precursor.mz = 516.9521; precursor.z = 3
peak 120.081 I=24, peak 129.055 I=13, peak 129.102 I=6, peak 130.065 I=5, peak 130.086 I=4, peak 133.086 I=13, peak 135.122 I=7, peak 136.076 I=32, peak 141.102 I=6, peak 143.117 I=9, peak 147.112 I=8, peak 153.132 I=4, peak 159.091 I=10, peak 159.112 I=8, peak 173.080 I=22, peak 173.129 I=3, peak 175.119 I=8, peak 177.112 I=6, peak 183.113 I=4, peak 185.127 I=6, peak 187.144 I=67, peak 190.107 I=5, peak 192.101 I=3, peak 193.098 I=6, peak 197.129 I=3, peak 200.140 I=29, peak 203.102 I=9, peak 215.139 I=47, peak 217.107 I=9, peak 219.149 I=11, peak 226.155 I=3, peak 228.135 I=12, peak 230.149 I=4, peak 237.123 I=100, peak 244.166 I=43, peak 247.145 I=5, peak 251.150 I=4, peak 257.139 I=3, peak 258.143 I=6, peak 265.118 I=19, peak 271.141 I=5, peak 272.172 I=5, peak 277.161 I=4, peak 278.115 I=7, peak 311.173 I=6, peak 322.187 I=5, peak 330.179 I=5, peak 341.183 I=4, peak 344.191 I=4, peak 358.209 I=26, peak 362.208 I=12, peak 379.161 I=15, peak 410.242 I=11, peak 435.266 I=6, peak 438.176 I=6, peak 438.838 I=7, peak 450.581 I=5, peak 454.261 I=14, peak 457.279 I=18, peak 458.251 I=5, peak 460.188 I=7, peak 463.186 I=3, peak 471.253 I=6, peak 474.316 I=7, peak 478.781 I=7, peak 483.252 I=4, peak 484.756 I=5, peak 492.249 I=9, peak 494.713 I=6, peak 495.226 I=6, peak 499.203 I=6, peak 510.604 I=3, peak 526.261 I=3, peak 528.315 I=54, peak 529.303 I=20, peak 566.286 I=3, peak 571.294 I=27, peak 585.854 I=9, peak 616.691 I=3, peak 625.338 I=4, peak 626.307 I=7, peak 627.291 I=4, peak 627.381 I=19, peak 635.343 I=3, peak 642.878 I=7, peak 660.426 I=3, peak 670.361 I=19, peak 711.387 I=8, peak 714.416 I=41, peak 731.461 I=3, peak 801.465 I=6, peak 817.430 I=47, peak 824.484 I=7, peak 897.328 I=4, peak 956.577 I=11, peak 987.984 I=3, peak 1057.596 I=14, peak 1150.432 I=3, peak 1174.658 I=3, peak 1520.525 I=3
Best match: TYNITK[+114.0429]SVAVNPK (99%)
Modifications: a diglycine remnant of ubiquitin on K6 | Formula: C68H113N19O22 | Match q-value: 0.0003 | From protein: Structural maintenance of chromosomes protein 4 (SMC4, Q9NTJ3) | Residues: 1268-1280 | Protein's organism: Homo sapiens | Order taken from the database: T1-Y2
Annotated peaks:
y1-H2O: 129.102
y1-NH3: 130.086
immonium Y: 136.076
y1: 147.112
internal IT-CO: 187.144
internal IT-H2O: 197.129
internal NI-CO: 200.140
internal IT: 215.139
y2-H2O: 226.155
internal NI: 228.135
a2: 237.123
y2: 244.166
internal SVA: 258.143
b2: 265.118
internal YN: 278.115
internal VNP: 311.173
internal K[+114.0429]S: 330.179
y3-NH3: 341.183
internal TK[+114.0429]: 344.191
y3: 358.209
b3: 379.161
y4: 457.279
y8++: 478.781
b4: 492.249
y5: 528.315
y9++: 529.303
y10++: 585.854
y6: 627.381
y11++: 642.878
y7: 714.416
b6-H2O: 817.430
y9: 1057.596

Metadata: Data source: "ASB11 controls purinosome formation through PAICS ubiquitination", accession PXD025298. In terms of species, the sample is from Homo sapiens. The sample: material: kidney cells; treatment: proteasome inhibitor MG132; dose: 1 mM; time: 16 hours; medium: SILAC DMEM with 10% dialyzed fetal bovine serum; extract: K-ε-GG ubiquitin remnant peptide enrichment; method: SILAC (heavy Arg10/Lys6 vs light), Orbitrap Elite; silac mix: ASB11 overexpression (heavy) vs empty vector (light). Digestion enzyme: trypsin. The fragmentation method was HCD.